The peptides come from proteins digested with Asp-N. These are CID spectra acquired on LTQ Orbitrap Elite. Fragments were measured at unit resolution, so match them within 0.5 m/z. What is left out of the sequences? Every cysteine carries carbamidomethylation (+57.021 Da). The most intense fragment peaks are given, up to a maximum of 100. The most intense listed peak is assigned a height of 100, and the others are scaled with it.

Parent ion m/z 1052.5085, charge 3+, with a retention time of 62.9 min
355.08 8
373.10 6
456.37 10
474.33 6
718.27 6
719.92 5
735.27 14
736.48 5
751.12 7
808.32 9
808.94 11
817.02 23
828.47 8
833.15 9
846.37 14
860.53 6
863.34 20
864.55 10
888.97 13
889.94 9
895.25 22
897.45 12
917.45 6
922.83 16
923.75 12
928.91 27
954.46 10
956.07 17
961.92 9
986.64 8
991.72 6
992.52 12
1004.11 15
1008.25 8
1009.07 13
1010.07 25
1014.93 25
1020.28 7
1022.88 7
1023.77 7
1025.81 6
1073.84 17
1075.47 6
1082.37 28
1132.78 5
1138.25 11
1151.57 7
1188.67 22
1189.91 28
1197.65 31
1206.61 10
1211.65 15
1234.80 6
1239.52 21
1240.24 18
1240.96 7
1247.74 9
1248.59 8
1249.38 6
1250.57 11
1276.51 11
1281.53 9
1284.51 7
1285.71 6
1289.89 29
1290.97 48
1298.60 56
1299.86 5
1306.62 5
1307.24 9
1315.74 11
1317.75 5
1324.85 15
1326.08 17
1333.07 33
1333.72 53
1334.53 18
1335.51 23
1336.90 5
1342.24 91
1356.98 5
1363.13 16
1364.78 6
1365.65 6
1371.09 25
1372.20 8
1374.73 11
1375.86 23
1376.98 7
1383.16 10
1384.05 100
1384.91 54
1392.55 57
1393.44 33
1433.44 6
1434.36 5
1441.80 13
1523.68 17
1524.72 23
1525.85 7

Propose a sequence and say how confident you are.
(+42.01)-SGSVTSTTTETRLCPSNQGSAKKYRPWN
Match probability: 99%

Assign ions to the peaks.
{"b4-H2O": 355.08, "b4": 373.10, "b5": 474.33, "y5-NH3": 718.27, "y5": 735.27, "y14++": 817.02, "b9-H2O or y6-NH3": 846.37, "y6": 863.34, "y7": 991.72, "b19++": 1004.11, "y18++": 1082.37, "y10": 1206.61, "y21++": 1247.74, "b12": 1250.57, "y22++": 1298.60, "y11-NH3": 1317.75, "b25++": 1371.09, "y24++": 1392.55, "y25++": 1441.80, "b14": 1523.68}

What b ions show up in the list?
b4, b5, b12, b14, b19 and b25.

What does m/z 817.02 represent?
The annotation at m/z 817.02 is y14++, which stands for the last 14 residues (PSNQGSAKKYRPWN), charge 2+.

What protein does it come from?
Probable low-specificity L-threonine aldolase (gly1, O13940), residues 2 to 29.